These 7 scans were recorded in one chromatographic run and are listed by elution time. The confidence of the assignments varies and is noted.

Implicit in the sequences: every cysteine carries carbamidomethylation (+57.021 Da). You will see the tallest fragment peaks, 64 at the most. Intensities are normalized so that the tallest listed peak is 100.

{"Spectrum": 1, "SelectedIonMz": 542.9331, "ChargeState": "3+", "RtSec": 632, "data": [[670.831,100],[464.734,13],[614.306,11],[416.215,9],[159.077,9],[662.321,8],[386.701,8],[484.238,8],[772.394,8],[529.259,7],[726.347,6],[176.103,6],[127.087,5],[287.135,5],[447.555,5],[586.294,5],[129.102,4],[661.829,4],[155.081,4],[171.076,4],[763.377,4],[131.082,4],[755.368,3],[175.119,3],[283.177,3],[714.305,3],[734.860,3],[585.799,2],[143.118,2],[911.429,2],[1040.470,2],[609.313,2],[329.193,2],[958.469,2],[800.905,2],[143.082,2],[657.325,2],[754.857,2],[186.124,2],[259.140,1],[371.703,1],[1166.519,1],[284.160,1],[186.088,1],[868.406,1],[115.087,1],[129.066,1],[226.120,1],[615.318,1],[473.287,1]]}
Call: TGQP[Oxidation]GLEGERGPP[Oxidation]GSR, 70%; alternatively other, 30%
Matched peaks:
127.09 → internal-GP-CO
131.08 → a2
143.08 → internal-P[Oxidation]G-CO
155.08 → internal-GP
159.08 → b2
171.08 → internal-P[Oxidation]G
175.12 → y1
186.09 → internal-GQ
259.14 → a3
284.16 → internal-P[Oxidation]GL
287.14 → b3
371.70 → y7++
447.56 → y13+++
464.73 → y9++
529.26 → y10++
585.80 → y11++
586.29 → y6
614.31 → y12++
661.83 → y13-H2O++
662.32 → y13-NH3++
670.83 → y13++
726.35 → y14-NH3++
734.86 → y14++
754.86 → y15-NH3++
763.38 → y15++
911.43 → y9-NH3
1040.47 → y10-NH3

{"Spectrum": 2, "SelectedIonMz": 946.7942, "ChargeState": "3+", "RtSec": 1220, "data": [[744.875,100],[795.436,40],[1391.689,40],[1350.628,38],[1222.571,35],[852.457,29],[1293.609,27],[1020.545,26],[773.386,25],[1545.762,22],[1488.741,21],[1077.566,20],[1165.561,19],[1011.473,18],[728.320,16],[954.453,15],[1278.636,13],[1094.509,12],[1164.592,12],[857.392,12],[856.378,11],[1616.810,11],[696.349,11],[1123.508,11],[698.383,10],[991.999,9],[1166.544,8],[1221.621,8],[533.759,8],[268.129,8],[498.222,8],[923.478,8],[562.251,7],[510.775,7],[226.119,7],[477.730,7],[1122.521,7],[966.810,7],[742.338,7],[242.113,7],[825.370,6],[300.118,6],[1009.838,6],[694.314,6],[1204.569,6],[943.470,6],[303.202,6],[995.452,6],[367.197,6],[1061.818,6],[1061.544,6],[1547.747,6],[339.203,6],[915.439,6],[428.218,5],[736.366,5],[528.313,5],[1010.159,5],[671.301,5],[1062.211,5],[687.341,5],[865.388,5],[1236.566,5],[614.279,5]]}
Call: GAP[Oxidation]GEKGEGGPP[Oxidation]GVAGPP[Oxidation]GGSGPAGPP[Oxidation]GPQGVK, 65%; alternatively other, 35%
Matched peaks:
226.12 → internal-PQ
242.11 → b3
268.13 → internal-GPP[Oxidation]
300.12 → internal-P[Oxidation]GE
303.20 → y3
367.20 → internal-PP[Oxidation]GV
510.78 → y11++
528.31 → y5
562.25 → b13++
614.28 → internal-P[Oxidation]GEKGE
687.34 → y16-H2O++
696.35 → y16++
698.38 → y7
736.37 → y17-NH3++
742.34 → b8
744.88 → y17++
773.39 → y18++
795.44 → y8
852.46 → y9
856.38 → b10
943.47 → y22++
992.00 → y23++
1020.55 → y11
1077.57 → y12
1123.51 → b13
1164.59 → y13
1204.57 → b29++
1221.62 → y14
1222.57 → b14
1278.64 → y15
1293.61 → b15
1350.63 → b16
1391.69 → y16
1488.74 → y17
1545.76 → y18
1616.81 → y19

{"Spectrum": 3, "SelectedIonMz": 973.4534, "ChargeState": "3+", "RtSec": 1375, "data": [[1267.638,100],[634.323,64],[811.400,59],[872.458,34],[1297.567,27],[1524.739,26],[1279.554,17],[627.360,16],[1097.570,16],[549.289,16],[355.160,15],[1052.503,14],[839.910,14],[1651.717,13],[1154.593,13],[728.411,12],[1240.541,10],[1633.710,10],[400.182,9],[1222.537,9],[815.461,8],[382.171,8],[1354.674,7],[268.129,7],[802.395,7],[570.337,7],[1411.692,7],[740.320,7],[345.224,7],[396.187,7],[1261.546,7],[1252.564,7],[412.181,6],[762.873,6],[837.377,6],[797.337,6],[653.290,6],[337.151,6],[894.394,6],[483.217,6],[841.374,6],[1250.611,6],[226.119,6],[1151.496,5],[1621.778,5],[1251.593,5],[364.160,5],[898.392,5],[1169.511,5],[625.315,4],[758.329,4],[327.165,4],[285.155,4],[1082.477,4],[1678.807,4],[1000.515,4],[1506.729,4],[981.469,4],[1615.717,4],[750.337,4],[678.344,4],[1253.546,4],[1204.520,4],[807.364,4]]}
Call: GPTGSP[Oxidation]GTSGPP[Oxidation]GSAGPP[Oxidation]GSP[Oxidation]GPQGSTGPQGIR, 70%; alternatively other, 30%
Matched peaks:
226.12 → internal-PQ
268.13 → internal-GPP[Oxidation]
345.22 → y3
355.16 → internal-SGPP[Oxidation]
382.17 → b5-H2O
396.19 → internal-P[Oxidation]GPQ
400.18 → b5
483.22 → internal-PP[Oxidation]GSAG
549.29 → y11++
570.34 → y5
625.32 → y13-H2O++
627.36 → y6
634.32 → y13++
653.29 → b8-H2O
728.41 → y7
740.32 → b9-H2O
758.33 → b9
762.87 → y16++
797.34 → b10-H2O
802.40 → y17-H2O++
811.40 → y17++
839.91 → y18++
872.46 → y9
894.39 → b11-H2O
1000.52 → y10
1052.50 → y23++
1082.48 → b13
1097.57 → y11
1151.50 → b14-H2O
1154.59 → y12
1169.51 → b14
1222.54 → b15-H2O
1240.54 → b15
1250.61 → y13-NH3
1267.64 → y13
1279.55 → b16-H2O
1297.57 → b16
1354.67 → y14
1411.69 → y15
1506.73 → y16-H2O
1524.74 → y16
1621.78 → y17
1633.71 → b20-H2O
1651.72 → b20
1678.81 → y18

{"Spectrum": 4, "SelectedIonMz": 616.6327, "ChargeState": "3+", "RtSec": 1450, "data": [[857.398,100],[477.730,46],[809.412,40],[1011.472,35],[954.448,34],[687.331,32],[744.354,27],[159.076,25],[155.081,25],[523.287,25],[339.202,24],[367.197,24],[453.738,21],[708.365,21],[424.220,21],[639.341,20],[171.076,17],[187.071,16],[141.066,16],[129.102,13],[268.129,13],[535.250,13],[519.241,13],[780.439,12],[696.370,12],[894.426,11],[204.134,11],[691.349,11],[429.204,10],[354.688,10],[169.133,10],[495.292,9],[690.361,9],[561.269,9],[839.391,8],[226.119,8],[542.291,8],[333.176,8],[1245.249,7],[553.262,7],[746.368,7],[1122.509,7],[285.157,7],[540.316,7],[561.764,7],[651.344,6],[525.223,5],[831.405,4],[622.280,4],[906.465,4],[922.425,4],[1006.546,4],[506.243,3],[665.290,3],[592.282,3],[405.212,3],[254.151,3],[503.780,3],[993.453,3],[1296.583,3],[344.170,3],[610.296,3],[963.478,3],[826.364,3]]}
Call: GEP[Oxidation]GPVGVQGPP[Oxidation]GPAGEEGK, 70%; alternatively other, 30%
Matched peaks:
129.10 → y1-H2O
155.08 → internal-GP
159.08 → a2
171.08 → internal-P[Oxidation]G
187.07 → b2
204.13 → y2
226.12 → internal-GPA
254.15 → internal-GPV
268.13 → internal-P[Oxidation]GP
285.16 → internal-GVQ
333.18 → y3
344.17 → y7++
367.20 → internal-P[Oxidation]GPV
424.22 → internal-P[Oxidation]GPVG
429.20 → y9++
477.73 → y10++
506.24 → y11++
519.24 → y5
523.29 → internal-P[Oxidation]GPVGV
535.25 → b6-H2O
553.26 → b6
561.27 → y12-H2O++
687.33 → y7
744.35 → y8
746.37 → y16++
831.41 → y18++
839.39 → y9-H2O
857.40 → y9
894.43 → b10
954.45 → y10
993.45 → y11-H2O
1011.47 → y11
1122.51 → y12-NH3

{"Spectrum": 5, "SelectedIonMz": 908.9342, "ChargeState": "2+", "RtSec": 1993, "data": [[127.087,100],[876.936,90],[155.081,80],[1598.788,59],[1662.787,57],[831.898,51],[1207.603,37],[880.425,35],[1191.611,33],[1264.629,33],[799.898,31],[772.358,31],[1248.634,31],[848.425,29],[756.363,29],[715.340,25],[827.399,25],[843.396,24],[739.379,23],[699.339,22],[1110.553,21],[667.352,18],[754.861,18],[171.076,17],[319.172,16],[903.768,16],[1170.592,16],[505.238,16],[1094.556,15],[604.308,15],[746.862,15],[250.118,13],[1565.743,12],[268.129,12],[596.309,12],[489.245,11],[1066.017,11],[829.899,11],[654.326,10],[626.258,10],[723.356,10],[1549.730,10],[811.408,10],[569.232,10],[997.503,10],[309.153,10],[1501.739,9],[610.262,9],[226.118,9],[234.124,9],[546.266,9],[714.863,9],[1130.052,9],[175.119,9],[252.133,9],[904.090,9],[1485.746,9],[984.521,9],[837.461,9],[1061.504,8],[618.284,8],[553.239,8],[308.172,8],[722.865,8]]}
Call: GPP[Oxidation]GPMGPP[Oxidation]GLAGPPGESGR, 25%; alternatively GPPGPM[Oxidation]GPP[Oxidation]GLAGPPGESGR, 20%; alternatively GPPGP[Oxidation]MGPP[Oxidation]GLAGPPGESGR, 15%; alternatively other, 40%
Same sequence; the site is what is uncertain.
Matched peaks (first sequence):
127.09 → a2
155.08 → b2
171.08 → internal-P[Oxidation]G
175.12 → y1
226.12 → internal-AGP
250.12 → b3-H2O
252.13 → internal-GPP
268.13 → b3
309.15 → internal-GPPG
319.17 → y3
505.24 → y5
553.24 → b6
604.31 → y13++
610.26 → b7
699.34 → y7
746.86 → y16++
756.36 → y8
827.40 → y9
831.90 → y18++
880.43 → y19++
997.50 → y11
1061.50 → b12
1110.55 → y12
1207.60 → y13
1264.63 → y14
1549.73 → y17
1662.79 → y18

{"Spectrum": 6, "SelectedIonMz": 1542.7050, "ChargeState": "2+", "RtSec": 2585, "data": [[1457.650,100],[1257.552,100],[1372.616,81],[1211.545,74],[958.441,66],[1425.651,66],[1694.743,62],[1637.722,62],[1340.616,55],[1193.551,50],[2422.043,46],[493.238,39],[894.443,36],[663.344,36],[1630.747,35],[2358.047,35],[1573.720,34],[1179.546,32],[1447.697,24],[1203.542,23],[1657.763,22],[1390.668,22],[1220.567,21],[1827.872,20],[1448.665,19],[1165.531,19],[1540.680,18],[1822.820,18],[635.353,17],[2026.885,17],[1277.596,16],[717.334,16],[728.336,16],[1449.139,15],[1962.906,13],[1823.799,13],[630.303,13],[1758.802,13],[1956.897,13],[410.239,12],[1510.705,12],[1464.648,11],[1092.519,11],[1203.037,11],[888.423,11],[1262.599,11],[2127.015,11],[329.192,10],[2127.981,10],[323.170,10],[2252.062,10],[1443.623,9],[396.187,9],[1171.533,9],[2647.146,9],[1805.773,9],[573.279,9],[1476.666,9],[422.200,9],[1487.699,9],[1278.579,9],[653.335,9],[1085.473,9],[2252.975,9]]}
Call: GLP[Oxidation]GPPGAP[Oxidation]GPQGFQGPPGEP[Oxidation]GEP[Oxidation]GASGP[Oxidation]MGPR, 40%; alternatively GLP[Oxidation]GPPGAP[Oxidation]GPQGFQGPPGEP[Oxidation]GEP[Oxidation]GASGPM[Oxidation]GPR, 25%; alternatively other, 35%
Same sequence; the site is what is uncertain.
Matched peaks (first sequence):
323.17 → b4-H2O
329.19 → y3
396.19 → internal-P[Oxidation]GPQ
422.20 → internal-P[Oxidation]GPPG
493.24 → internal-P[Oxidation]GPPGA
573.28 → y5
630.30 → y6
635.35 → a8
663.34 → b8
717.33 → y7
958.44 → y10
1203.04 → y25-NH3++
1203.54 → y25-NH3++ M+1
1211.55 → y25++
1257.55 → y13
1262.60 → b14
1372.62 → y29++
1390.67 → b15
1443.62 → y15
1447.70 → b16
1448.67 → y31-H2O++
1449.14 → y31-NH3++
1457.65 → y31++
1540.68 → y16
1637.72 → y17
1694.74 → y18
1805.77 → y19-NH3
1822.82 → y19
1827.87 → b20
2026.89 → y21
2127.02 → b23
2422.04 → y25
2647.15 → y28

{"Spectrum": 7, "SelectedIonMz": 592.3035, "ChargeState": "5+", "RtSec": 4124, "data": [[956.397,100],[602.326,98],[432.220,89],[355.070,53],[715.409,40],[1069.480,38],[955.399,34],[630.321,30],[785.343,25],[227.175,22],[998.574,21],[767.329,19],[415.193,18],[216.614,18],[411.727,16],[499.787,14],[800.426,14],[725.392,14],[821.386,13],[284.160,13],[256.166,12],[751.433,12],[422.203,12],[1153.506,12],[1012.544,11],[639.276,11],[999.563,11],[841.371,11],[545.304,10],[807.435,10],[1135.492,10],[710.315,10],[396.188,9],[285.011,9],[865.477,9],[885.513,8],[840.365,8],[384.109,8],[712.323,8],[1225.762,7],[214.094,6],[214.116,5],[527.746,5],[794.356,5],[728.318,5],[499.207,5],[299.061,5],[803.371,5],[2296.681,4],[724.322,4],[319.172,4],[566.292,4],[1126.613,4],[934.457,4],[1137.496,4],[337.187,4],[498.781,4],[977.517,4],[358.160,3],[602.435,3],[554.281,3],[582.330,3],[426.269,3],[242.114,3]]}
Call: GPSGEAGTAGPP[Oxidation]GTP[Oxidation]GPQGLLGAP[Oxidation]GILGLP[Oxidation]GSR, 35%; alternatively other, 65%
Matched peaks:
214.12 → a3
216.61 → y4++
227.18 → internal-LL
242.11 → b3
284.16 → internal-P[Oxidation]GI
319.17 → y3
396.19 → internal-P[Oxidation]GPQ
415.19 → y4-NH3
432.22 → y4
499.21 → b6
499.79 → y10++
545.30 → y5
566.29 → internal-P[Oxidation]GPQGL
602.33 → y6
639.28 → b8-H2O
710.32 → b9-H2O
715.41 → y7
728.32 → b9
767.33 → b10-H2O
785.34 → b10
885.51 → y9
998.57 → y10
1126.61 → y12
1135.49 → b14-H2O
1153.51 → b14

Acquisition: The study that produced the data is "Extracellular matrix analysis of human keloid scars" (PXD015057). Species: Homo sapiens. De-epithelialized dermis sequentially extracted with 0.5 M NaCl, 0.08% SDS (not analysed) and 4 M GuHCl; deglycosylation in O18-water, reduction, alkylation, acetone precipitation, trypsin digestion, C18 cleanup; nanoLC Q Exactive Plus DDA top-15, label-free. Conditions of this sample: material: dermis (de-epithelialized skin); extract: 4 M guanidine hydrochloride (integral ECM fraction). Enzyme: trypsin.